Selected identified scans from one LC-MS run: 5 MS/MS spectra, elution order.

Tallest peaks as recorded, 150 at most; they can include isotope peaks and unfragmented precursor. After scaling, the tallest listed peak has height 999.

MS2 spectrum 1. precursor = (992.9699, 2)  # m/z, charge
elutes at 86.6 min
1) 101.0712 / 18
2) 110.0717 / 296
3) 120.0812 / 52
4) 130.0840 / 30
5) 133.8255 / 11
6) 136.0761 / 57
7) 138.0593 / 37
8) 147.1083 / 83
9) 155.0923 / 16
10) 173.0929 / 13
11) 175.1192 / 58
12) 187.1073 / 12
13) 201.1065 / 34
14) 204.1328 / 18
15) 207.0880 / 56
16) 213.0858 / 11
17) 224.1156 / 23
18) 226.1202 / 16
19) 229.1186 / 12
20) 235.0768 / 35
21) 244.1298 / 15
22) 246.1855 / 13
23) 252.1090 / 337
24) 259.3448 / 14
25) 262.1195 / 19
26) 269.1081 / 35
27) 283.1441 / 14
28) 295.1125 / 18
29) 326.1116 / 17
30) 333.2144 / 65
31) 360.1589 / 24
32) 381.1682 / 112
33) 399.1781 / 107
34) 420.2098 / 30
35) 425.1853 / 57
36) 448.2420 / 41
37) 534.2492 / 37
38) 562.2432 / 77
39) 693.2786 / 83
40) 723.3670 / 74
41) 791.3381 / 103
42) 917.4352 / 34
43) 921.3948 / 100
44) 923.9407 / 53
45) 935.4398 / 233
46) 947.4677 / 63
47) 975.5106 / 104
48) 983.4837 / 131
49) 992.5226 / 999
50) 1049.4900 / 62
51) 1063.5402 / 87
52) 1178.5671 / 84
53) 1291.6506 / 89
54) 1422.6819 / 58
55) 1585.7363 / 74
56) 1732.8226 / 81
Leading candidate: HNFYMLDKPDFQDSVK with an M+1 precursor, probability 0.99
Intensity explained: 57%
Measured neutral mass: 1983.925 Da (M+1 peak)
Fragment ions:
- 246.19: y2
- 333.21: y3
- 448.24: y4
- 723.37: y6
- 935.44: y8
- 1063.54: y9
- 1178.57: y10
- 1291.65: y11
- 1422.68: y12
- 1585.74: y13
- 1732.82: y14
- 923.94: y15^2
- 252.11: b2
- 399.18: b3
- 562.24: b4
- 693.28: b5
- 921.39: b7
- 1049.49: b8
- 130.08: y1-17
- 917.44: y8-18
- 381.17: b3-18
- 224.12: a2
- 534.25: a4
- 187.11: internal-SV
- 213.09: internal-PD
- 229.12: internal-LD
- 244.13: internal-DK
- 262.12: internal-NF
- 295.11: internal-YM
- 360.16: internal-MLD
- 425.19: internal-NFY
- 101.07: imm Q
- 110.07: imm H
- 120.08: imm F
- 136.08: imm Y

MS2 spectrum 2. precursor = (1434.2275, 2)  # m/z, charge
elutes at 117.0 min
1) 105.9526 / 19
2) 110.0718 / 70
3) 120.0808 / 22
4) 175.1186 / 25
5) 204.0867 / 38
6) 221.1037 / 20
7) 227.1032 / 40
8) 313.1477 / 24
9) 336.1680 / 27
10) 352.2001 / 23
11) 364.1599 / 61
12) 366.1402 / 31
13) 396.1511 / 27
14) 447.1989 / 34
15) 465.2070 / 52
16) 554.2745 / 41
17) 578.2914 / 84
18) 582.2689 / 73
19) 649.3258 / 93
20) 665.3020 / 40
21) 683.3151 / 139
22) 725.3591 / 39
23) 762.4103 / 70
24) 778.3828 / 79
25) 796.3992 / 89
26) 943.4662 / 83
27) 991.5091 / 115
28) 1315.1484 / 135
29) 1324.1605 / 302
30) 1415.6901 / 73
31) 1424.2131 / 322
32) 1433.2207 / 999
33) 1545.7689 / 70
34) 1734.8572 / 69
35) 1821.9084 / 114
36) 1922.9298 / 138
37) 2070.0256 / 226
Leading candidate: FAPEHTIFTSNTSSLQITQLANSTTR with an M+2 precursor, probability 0.90
Intensity explained: 85%
Source protein: Hydroxyacyl-coenzyme A dehydrogenase, mitochondrial (HADH, A0A8V0XIM8)
Protein positions: 205-230
Measured neutral mass: 2866.440 Da (M+2 peak)
Fragment ions:
- 175.12: y1
- 578.29: y5
- 649.33: y6
- 762.41: y7
- 991.51: y9
- 1821.91: y17
- 2070.03: y19
- 1324.16: y24^2
- 582.27: b5
- 683.32: b6
- 796.40: b7
- 943.47: b8
- 1315.15: y24-18^2
- 665.30: b6-18
- 778.38: b7-18
- 554.27: a5
- 1424.21: precursor-18^2
- 1433.22: precursor^2
- 227.10: internal-PE
- 352.20: internal-HTI
- 364.16: internal-PEH
- 465.21: internal-PEHT
- 725.36: internal-PEHTIF
- 110.07: imm H
- 120.08: imm F

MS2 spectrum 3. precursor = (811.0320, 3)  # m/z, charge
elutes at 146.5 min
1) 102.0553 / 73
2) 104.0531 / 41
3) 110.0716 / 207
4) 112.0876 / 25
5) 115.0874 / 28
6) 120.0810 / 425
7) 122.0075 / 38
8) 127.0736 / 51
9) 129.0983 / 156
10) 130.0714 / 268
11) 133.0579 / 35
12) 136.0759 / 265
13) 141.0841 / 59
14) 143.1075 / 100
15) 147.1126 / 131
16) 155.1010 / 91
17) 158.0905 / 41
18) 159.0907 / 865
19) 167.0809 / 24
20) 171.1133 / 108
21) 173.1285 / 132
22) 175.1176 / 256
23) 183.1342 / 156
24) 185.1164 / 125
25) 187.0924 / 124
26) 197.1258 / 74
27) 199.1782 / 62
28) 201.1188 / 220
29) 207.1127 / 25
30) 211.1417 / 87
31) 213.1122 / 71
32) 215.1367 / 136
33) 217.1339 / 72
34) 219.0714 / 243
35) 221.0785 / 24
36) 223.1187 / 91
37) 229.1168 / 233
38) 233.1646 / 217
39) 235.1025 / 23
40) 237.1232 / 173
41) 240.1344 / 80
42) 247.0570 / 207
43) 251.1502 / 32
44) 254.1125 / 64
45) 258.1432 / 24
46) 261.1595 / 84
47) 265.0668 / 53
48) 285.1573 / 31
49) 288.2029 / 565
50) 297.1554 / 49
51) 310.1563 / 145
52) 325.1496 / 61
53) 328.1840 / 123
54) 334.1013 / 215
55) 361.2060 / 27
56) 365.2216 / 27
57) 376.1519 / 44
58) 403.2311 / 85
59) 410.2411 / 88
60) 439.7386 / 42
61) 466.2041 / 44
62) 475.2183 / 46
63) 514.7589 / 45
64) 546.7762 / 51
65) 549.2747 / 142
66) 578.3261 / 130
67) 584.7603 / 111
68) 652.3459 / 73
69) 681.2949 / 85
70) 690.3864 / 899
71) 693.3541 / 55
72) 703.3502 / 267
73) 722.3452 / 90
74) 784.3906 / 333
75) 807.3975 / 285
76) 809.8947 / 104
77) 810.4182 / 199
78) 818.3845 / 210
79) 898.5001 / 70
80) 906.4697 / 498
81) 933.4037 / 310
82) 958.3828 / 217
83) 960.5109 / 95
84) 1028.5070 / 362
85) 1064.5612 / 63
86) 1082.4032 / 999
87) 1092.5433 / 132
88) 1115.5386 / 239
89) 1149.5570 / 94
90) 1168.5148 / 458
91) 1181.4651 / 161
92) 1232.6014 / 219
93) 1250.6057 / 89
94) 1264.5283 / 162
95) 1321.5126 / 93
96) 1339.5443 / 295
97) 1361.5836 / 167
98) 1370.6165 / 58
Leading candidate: VEVLHN(deam)NVWGTVC(mmts)DDNWDLR, probability 0.90; else VEVLHNN(deam)VWGTVC(mmts)DDNWDLR, probability 0.10
These differ only in where the modification sits.
Intensity explained: 44%
Measured neutral mass: 2430.074 Da
Fragment ions (top candidate):
- 175.12: y1
- 288.20: y2
- 403.23: y3
- 703.35: y5
- 818.38: y6
- 933.40: y7
- 1082.40: y8
- 1181.47: y9
- 1339.54: y11
- 229.12: b2
- 328.18: b3
- 578.33: b5
- 693.35: b6
- 807.40: b7
- 906.47: b8
- 1092.54: b9
- 546.78: b9^2
- 1149.56: b10
- 1250.61: b11
- 158.09: y1-17
- 1264.53: y10-18
- 1321.51: y11-18
- 1232.60: b11-18
- 201.12: a2
- 240.13: internal-GTV-18
- 251.15: internal-LH
- 258.14: internal-GTV
- 466.20: internal-HN(deam)NV
- 102.06: imm E
- 110.07: imm H
- 112.09: imm R-17
- 159.09: imm W

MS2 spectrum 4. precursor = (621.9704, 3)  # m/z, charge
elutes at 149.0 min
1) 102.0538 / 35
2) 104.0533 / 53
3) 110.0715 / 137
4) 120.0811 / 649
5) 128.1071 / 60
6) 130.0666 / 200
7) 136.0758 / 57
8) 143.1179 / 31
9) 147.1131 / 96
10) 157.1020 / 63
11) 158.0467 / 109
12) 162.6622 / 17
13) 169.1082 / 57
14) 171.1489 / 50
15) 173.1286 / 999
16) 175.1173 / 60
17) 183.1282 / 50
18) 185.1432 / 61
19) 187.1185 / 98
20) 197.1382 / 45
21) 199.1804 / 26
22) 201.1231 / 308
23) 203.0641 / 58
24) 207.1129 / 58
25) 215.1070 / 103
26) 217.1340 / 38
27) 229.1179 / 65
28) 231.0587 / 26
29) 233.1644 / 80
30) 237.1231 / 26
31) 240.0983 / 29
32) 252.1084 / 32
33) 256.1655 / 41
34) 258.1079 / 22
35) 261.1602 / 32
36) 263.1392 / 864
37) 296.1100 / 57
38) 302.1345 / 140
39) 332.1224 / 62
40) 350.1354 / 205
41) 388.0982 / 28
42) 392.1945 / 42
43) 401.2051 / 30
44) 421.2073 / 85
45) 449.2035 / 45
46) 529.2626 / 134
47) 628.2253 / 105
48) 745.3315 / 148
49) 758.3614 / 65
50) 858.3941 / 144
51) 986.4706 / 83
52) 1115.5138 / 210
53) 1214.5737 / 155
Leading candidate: SLFSDVVEQLSEHNMK with an M+1 precursor, probability 0.99
Intensity explained: 60%
Source protein: Laminin subunit alpha-4 (LAMA4, A0A8V0YSK9)
Protein positions: 471-486
Measured neutral mass: 1862.889 Da (M+1 peak)
Fragment ions:
- 147.11: y1
- 392.19: y3
- 529.26: y4
- 745.33: y6
- 986.47: y8
- 1115.51: y9
- 1214.57: y10
- 758.36: y13^2
- 201.12: b2
- 173.13: a2
- 203.06: internal-SD
- 229.12: internal-VE
- 233.16: internal-LF-28
- 240.10: internal-EQ-18
- 252.11: internal-HN
- 258.11: internal-EQ
- 261.16: internal-LF
- 302.13: internal-SDV
- 332.12: internal-FSD-18
- 350.14: internal-FSD
- 401.21: internal-SDVV
- 449.20: internal-FSDV
- 102.05: imm E
- 104.05: imm M
- 110.07: imm H
- 120.08: imm F

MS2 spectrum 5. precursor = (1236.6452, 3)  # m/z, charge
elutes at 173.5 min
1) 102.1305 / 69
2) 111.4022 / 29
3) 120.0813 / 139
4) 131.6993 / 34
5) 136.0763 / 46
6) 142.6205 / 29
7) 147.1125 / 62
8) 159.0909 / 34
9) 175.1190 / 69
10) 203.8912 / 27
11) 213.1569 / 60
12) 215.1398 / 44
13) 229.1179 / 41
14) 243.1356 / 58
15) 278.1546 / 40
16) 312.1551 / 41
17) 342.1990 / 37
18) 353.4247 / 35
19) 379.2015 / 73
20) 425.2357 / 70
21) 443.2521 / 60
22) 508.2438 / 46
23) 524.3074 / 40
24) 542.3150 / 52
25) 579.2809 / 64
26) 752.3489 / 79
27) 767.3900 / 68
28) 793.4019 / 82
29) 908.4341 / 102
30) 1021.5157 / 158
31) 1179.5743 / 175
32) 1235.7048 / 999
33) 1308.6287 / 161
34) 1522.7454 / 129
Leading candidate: LVETVGDAGEEAQGFVIELLLTLESAIDTLAETMK with an M+2 precursor, probability 0.90
Intensity explained: 52%
Source protein: FRY like transcription coactivator (FRYL, A0A8V0Z3Q1)
Protein positions: 1939-1973
Measured neutral mass: 3706.914 Da (M+2 peak)
Fragment ions:
- 147.11: y1
- 278.15: y2
- 379.20: y3
- 508.24: y4
- 579.28: y5
- 793.40: y7
- 908.43: y8
- 1021.52: y9
- 1179.57: y11
- 1308.63: y12
- 1522.75: y14
- 213.16: b2
- 342.20: b3
- 443.25: b4
- 542.32: b5
- 425.24: b4-18
- 524.31: b5-18
- 767.39: b8-18
- 215.14: internal-LT
- 229.12: internal-VE
- 120.08: imm F

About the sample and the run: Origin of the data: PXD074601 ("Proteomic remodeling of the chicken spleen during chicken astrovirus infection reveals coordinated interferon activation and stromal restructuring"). The material is from Gallus gallus. Spleen homogenized in SDS buffer, FASP digestion with trypsin/LysC after TCEP reduction and MMTS alkylation; nanoAcquity UPLC RP-18 160 min gradient, Q Exactive, data-dependent top-12 MS/MS, label-free quantification. Experimental condition: strain: specific-pathogen-free White Leghorn; material: spleen; time: 4 days post-infection. Digestion protease: trypsin. Analysis was carried out on Q Exactive.